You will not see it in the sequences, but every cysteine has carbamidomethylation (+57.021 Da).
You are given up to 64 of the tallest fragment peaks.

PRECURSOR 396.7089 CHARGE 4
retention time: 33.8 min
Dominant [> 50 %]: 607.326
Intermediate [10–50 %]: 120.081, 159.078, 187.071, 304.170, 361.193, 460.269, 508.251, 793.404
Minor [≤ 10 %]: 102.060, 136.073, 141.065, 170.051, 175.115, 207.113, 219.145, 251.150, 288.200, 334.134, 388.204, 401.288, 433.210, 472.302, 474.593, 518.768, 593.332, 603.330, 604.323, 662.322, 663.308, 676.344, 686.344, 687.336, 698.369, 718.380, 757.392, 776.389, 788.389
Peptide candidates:
#1 LHM[Oxidation]KRAHSFVGER: almost certain
Mods: oxidation on M3 | Matched intensity: 69% | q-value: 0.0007 | Residues the ladder does not order: L1-H2, M3-S8
Matched peaks: 120.081 immonium F; 159.078 internal-GE-CO; 175.115 y(1); 187.071 internal-GE; 251.150 b(2); 304.170 y(2); 361.193 y(3); 433.210 internal-FVGE; 460.269 y(4); 508.251 b(4)-H2O; 603.330 b(10)-H2O++; 607.326 y(5); 676.344 y(6)-H2O

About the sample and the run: enzyme=trypsin.